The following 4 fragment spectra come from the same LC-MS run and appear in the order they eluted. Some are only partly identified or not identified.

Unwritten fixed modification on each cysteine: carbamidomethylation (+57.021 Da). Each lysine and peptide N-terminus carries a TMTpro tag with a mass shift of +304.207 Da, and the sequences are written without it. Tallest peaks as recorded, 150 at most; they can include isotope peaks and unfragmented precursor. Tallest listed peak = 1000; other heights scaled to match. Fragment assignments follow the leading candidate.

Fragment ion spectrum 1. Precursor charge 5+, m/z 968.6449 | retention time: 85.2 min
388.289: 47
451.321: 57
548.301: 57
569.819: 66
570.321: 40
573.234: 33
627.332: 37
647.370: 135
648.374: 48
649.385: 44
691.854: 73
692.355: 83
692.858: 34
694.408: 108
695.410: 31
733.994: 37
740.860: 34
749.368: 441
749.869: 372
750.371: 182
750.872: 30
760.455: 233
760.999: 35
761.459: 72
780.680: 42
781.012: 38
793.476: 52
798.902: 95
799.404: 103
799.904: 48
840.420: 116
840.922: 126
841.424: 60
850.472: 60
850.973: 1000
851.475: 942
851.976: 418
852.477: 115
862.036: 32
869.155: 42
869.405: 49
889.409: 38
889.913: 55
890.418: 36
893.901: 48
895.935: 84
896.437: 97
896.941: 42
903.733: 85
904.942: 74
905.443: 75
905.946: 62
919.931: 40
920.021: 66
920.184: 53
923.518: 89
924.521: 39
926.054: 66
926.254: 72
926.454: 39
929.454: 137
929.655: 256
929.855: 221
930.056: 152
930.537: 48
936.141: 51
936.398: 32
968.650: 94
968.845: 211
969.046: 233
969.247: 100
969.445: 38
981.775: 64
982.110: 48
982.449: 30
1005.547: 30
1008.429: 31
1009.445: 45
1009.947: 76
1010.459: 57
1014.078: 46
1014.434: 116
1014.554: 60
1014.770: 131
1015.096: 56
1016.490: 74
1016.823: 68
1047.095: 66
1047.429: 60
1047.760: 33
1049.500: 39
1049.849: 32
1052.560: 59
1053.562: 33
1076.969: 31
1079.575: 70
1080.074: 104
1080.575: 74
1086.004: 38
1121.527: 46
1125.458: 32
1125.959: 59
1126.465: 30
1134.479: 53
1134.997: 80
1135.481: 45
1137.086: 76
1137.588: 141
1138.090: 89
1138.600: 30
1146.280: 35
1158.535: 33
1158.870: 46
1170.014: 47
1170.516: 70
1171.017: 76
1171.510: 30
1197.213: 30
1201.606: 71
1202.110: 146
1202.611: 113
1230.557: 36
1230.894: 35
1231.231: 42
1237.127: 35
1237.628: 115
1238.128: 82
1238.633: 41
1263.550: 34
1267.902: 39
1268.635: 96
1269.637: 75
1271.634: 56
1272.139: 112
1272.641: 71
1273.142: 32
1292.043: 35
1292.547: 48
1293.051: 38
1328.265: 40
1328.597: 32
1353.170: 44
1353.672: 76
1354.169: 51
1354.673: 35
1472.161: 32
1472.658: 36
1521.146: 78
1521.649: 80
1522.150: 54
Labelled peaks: 451.321 is y1 +K; 694.408 is y3 +NE; 793.476 is y4 +V; 930.537 is y5 +H; 569.819 is y7^2+ +AH; 627.332 is y8^2+ +D; 691.854 is y9^2+ +E; 749.368 is y10^2+ +D; 798.902 is y11^2+ +V; 889.409 is y12^2+ +T[Phospho]; 548.301 is b2 +QD; 647.370 is b3 +V; 760.455 is b4 +L; 923.518 is b5 +Y; 1052.560 is b6 +E; 1268.635 is b8 +TD; 850.973 is b9^2+ +K; 1079.575 is b13^2+; 1137.086 is b14^2+ +D; 1201.606 is b15^2+ +E; 1237.127 is b16^2+ +A; 740.860 is y10-NH3^2+; 840.420 is y12-H3PO4^2+; 904.942 is y13-H3PO4^2+; 1009.445 is y14-H2O^2+; 1009.947 is y14-NH3^2+; 1170.014 is y17-H3PO4^2+; 1292.043 is y19-H3PO4^2+; 1005.547 is b12-NH3^2+; 1271.634 is b17-H3PO4^2+; 1353.170 is b18-H3PO4^2+; 573.234 is internal PQTMD; 649.385 is internal TDK; 570.321 is y7^2+ isotope; 648.374 is b3 isotope; 692.355 is y9^2+ isotope; 692.858 is y9^2+ 2nd isotope; 695.410 is y3 isotope; 749.869 is y10^2+ isotope; 750.371 is y10^2+ 2nd isotope; 750.872 is y10^2+ 3rd isotope; 761.459 is b4 isotope; 799.404 is y11^2+ isotope; 799.904 is y11^2+ 2nd isotope; 840.922 is y12-H3PO4^2+ isotope; 841.424 is y12-H3PO4^2+ 2nd isotope; 851.475 is b9^2+ isotope; 851.976 is b9^2+ 2nd isotope; 852.477 is b9^2+ 3rd isotope; 889.913 is y12^2+ isotope; 890.418 is y12^2+ 2nd isotope; 905.443 is y13-H3PO4^2+ isotope; 905.946 is y13-H3PO4^2+ 2nd isotope; 924.521 is b5 isotope; 1053.562 is b6 isotope; 1080.074 is b13^2+ isotope; 1080.575 is b13^2+ 2nd isotope; 1137.588 is b14^2+ isotope; 1138.090 is b14^2+ 2nd isotope; 1138.600 is b14^2+ 3rd isotope; 1170.516 is y17-H3PO4^2+ isotope; 1171.017 is y17-H3PO4^2+ 2nd isotope; 1171.510 is y17-H3PO4^2+ 3rd isotope; 1202.110 is b15^2+ isotope; 1202.611 is b15^2+ 2nd isotope; 1237.628 is b16^2+ isotope; 1238.128 is b16^2+ 2nd isotope; 1238.633 is b16^2+ 3rd isotope; 1269.637 is b8 isotope; 1272.139 is b17-H3PO4^2+ isotope; 1272.641 is b17-H3PO4^2+ 2nd isotope; 1273.142 is b17-H3PO4^2+ 3rd isotope; 1292.547 is y19-H3PO4^2+ isotope; 1293.051 is y19-H3PO4^2+ 2nd isotope; 1353.672 is b18-H3PO4^2+ isotope; 1354.169 is b18-H3PO4^2+ 2nd isotope; 1354.673 is b18-H3PO4^2+ 3rd isotope
Best candidate: QDVLYETDKPQTMDEAS[Phospho]YEET[Phospho]VDEDAHHVNEK at M+1
Confidence: 95%

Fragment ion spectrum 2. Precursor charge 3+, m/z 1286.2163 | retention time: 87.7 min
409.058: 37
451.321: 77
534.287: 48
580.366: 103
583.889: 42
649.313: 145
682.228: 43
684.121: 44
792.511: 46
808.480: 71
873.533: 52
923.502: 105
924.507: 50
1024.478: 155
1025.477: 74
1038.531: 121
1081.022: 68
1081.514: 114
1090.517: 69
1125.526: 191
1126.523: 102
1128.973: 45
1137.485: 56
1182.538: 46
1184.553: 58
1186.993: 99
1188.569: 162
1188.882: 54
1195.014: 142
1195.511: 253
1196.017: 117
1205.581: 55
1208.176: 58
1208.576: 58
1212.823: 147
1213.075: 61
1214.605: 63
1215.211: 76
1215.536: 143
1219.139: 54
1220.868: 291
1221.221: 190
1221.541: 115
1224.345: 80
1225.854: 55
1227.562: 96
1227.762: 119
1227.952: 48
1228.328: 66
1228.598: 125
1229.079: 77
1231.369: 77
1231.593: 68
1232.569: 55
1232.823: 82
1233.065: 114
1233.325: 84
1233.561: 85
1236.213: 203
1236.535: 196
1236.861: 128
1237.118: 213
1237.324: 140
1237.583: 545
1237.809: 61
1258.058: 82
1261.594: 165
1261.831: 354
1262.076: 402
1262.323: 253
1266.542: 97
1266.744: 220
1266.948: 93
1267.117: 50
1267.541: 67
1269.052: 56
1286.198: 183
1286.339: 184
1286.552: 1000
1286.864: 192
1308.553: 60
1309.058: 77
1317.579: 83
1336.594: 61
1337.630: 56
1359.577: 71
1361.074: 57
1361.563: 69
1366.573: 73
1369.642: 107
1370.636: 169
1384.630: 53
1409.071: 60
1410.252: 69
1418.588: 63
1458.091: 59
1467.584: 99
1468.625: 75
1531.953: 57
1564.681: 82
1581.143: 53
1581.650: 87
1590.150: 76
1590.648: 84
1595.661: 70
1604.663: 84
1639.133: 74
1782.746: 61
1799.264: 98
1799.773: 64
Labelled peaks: 451.321 is y1 +K; 580.366 is y2 +E; 808.480 is y4 +LD; 923.502 is y5 +D; 1038.531 is y6 +D; 534.287 is b2 +ND; 649.313 is b3 +D; 1024.478 is b6 +IMM; 1125.526 is b7 +T; 1137.485 is b17^2+; 1195.014 is b18^2+ +D; 1581.143 is b24^2+; 1369.642 is y9-H3PO4; 1595.661 is y24-NH3^2+; 1128.973 is b17-NH3^2+; 924.507 is y5 isotope; 1025.477 is b6 isotope; 1126.523 is b7 isotope; 1195.511 is b18^2+ isotope; 1196.017 is b18^2+ 2nd isotope; 1370.636 is y9-H3PO4 isotope; 1581.650 is b24^2+ isotope
Best candidate: NDDIMMTPNNNHNNNTEDFS[Phospho]DDDLDEK at M+1
Confidence: 20%
Lower-ranked matches: NDDIMMTPNNN[Deamidated]HNNNTEDFS[Phospho]DDDLDEK 15%; NDDIMMTPNNNHN[Deamidated]NNTEDFS[Phospho]DDDLDEK 15%; NDDIMMTPNN[Deamidated]NHNNNTEDFS[Phospho]DDDLDEK 15%
The 1 Da shift has two readings: isotope or deamidation.

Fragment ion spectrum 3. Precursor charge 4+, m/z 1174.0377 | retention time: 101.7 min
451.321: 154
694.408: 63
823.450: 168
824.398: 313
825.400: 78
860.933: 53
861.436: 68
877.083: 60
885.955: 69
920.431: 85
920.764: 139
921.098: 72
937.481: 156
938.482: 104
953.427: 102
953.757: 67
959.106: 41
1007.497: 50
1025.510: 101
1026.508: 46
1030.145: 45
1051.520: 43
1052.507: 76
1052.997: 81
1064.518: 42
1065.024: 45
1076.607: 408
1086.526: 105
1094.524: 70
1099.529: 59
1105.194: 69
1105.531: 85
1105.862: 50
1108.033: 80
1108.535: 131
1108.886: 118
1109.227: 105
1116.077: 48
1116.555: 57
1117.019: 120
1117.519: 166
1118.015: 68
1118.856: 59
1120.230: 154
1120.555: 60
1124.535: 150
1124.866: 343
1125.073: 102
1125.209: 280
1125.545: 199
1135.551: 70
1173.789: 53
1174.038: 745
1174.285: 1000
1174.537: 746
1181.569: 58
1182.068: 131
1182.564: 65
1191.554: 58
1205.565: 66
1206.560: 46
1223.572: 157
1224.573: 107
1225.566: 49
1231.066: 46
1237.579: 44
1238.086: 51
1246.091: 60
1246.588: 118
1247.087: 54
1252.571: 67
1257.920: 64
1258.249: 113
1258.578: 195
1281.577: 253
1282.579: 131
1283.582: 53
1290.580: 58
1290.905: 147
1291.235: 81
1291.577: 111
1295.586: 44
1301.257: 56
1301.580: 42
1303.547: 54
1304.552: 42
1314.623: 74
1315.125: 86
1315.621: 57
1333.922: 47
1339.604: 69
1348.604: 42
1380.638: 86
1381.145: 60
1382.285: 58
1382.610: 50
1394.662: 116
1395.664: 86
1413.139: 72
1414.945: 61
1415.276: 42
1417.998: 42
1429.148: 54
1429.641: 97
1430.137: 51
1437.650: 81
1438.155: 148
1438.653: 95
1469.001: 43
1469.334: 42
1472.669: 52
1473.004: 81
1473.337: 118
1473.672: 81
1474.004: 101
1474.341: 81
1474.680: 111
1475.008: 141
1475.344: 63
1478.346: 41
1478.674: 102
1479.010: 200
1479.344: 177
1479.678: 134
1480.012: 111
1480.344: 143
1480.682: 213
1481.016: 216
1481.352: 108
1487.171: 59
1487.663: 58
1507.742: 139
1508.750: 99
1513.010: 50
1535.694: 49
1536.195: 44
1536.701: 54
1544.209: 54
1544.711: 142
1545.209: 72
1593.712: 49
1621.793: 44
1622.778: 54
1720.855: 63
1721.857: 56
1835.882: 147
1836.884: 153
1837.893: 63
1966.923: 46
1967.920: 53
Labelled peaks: 451.321 is y1 +K; 694.408 is y3 +NE; 823.450 is y4 +E; 1025.510 is y6 +SD; 1429.148 is y18^2+; 1252.571 is y26^3+; 824.398 is b5; 937.481 is b6 +I; 1051.520 is b7 +N; 1281.577 is b9 +DD; 1394.662 is b10 +L; 1507.742 is b11 +I; 1621.793 is b12 +N; 1720.855 is b13 +V; 1835.882 is b14 +D; 1966.923 is b15 +M; 1052.507 is b16^2+ +H; 1117.019 is b17^2+ +E; 1124.535 is b24^3+; 1290.580 is b28^3+; 1007.497 is y6-H2O; 1094.524 is y7-H3PO4; 1223.572 is y8-H3PO4; 1303.547 is y8-H2O; 885.955 is y10-H3PO4^2+; 1064.518 is y13-H3PO4^2+; 1181.569 is y15-H3PO4^2+; 1246.091 is y16-H3PO4^2+; 1314.623 is y17-H3PO4^2+; 1437.650 is y19-H3PO4^2+; 1544.209 is y21-H3PO4^2+; 1173.789 is prec^4+; 825.400 is b5 isotope; 938.482 is b6 isotope; 1026.508 is y6 isotope; 1065.024 is y13-H3PO4^2+ isotope; 1117.519 is b17^2+ isotope; 1118.015 is b17^2+ 2nd isotope; 1124.866 is b24^3+ isotope; 1125.209 is b24^3+ 2nd isotope; 1125.545 is b24^3+ 3rd isotope; 1174.038 is prec^4+ isotope; 1174.285 is prec^4+ 2nd isotope; 1174.537 is prec^4+ 3rd isotope; 1182.068 is y15-H3PO4^2+ isotope; 1182.564 is y15-H3PO4^2+ 2nd isotope; 1224.573 is y8-H3PO4 isotope; 1225.566 is y8-H3PO4 2nd isotope; 1246.588 is y16-H3PO4^2+ isotope; 1247.087 is y16-H3PO4^2+ 2nd isotope; 1282.579 is b9 isotope; 1283.582 is b9 2nd isotope; 1290.905 is b28^3+ isotope; 1291.235 is b28^3+ 2nd isotope; 1291.577 is b28^3+ 3rd isotope; 1304.552 is y8-H2O isotope; 1315.125 is y17-H3PO4^2+ isotope; 1315.621 is y17-H3PO4^2+ 2nd isotope; 1395.664 is b10 isotope; 1429.641 is y18^2+ isotope; 1430.137 is y18^2+ 2nd isotope; 1438.155 is y19-H3PO4^2+ isotope; 1438.653 is y19-H3PO4^2+ 2nd isotope; 1508.750 is b11 isotope; 1544.711 is y21-H3PO4^2+ isotope; 1545.209 is y21-H3PO4^2+ 2nd isotope; 1721.857 is b13 isotope; 1836.884 is b14 isotope; 1837.893 is b14 2nd isotope; 1967.920 is b15 isotope
Best candidate: SETSDINDDLINVDMHEFSNNEKDES[Phospho]SDENEK at M+1
Confidence: 85%
Lower-ranked matches: SETSDINDDLINVDMHEFSNNEKDESS[Phospho]DENEK at M+1 10%
The peaks do not settle the modification site.

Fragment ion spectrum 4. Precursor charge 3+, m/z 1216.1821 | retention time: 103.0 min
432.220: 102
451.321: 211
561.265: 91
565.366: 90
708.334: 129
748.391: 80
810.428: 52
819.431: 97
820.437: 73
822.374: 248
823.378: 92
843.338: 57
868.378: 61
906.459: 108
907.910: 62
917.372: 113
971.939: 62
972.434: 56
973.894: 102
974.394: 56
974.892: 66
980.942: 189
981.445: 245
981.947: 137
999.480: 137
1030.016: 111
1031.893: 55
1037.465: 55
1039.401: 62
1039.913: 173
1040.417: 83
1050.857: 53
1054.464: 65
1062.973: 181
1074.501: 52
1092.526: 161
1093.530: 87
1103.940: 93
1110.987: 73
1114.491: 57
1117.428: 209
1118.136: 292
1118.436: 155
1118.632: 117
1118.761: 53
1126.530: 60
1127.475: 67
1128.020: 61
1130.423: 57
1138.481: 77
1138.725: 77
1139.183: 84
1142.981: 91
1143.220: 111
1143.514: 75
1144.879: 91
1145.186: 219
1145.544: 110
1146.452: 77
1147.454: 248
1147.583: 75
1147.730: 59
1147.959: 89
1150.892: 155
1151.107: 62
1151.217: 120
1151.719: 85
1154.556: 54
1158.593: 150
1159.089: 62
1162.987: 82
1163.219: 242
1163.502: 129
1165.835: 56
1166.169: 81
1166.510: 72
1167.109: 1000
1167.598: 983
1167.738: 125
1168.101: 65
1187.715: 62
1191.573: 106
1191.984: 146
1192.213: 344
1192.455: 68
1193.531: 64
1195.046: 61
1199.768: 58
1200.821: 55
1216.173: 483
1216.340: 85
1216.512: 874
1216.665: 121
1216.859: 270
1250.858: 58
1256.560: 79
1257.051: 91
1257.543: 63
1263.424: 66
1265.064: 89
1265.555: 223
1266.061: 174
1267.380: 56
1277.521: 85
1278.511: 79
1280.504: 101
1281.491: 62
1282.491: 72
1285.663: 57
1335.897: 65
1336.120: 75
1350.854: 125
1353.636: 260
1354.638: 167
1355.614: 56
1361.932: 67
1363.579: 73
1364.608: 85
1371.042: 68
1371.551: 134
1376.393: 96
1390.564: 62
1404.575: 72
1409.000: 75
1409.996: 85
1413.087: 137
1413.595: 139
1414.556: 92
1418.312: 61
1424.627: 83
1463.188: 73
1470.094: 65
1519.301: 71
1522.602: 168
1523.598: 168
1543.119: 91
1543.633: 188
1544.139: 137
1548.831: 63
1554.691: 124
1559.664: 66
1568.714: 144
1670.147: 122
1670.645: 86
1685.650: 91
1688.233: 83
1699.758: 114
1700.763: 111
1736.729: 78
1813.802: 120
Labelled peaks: 432.220 is y3 +QER; 561.265 is y4 +E; 708.334 is y5 +F; 822.374 is y6 +N; 1117.428 is y9 +S[Phospho]GA; 1280.504 is y10 +Y; 1522.602 is y12 +NQ; 1685.650 is y13 +Y; 843.338 is y13^2+; 973.894 is y15^2+ +NF; 1039.401 is y16^2+ +M; 1277.521 is y20^2+; 748.391 is b4; 819.431 is b5 +A; 906.459 is b6 +S; 1092.526 is b8 +GE; 1353.636 is b10 +NF; 1568.714 is b12 +SQ; 1699.758 is b13 +M; 1813.802 is b14 +N; 1390.564 is y11-H2O; 1424.627 is y12-H3PO4; 1074.501 is b8-H2O; 820.437 is b5 isotope; 823.378 is y6 isotope; 974.394 is y15^2+ isotope; 974.892 is y15^2+ 2nd isotope; 1093.530 is b8 isotope; 1118.436 is y9 isotope; 1354.638 is b10 isotope; 1523.598 is y12 isotope; 1700.763 is b13 isotope
Best candidate: SQNNASGENFSQMNFYNQYS[Phospho]GANFEQER at M+1
Confidence: 85%
Lower-ranked matches: SQNNASGENFSQMNFYNQY[Phospho]SGANFEQER at M+1 10%
The peaks do not settle the modification site.

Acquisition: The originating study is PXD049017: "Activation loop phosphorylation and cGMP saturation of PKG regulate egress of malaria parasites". The sample is from Plasmodium falciparum 3D7. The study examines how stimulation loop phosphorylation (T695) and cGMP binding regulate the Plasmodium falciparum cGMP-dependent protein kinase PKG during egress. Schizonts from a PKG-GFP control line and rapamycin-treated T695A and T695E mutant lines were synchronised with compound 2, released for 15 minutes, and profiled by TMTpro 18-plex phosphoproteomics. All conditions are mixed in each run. Saponin-lysed schizonts, urea extraction, LysC/trypsin digestion, TMTpro 18-plex labelling, SMOAC (TiO2 and Fe-NTA) phosphopeptide enrichment, high-pH reversed-phase fractionation; nanoLC on 50 cm EASY-Spray column, Orbitrap DDA with HCD MS2 and SPS MS3. Experimental condition: strain: 3D7; material: schizonts; treatment: compound 2 for 2 h then washout for 15 min; extract: phosphopeptides (SMOAC TiO2 and Fe-NTA), high pH reversed-phase fraction; tmt mix: PKG-GFP control, pkg T695A and pkg T695E lines (rapamycin treated), 3 biological x 2 technical replicates; fraction: 4. For digestion, trypsin was used. Instrument: Orbitrap Eclipse (fragmentation by CID).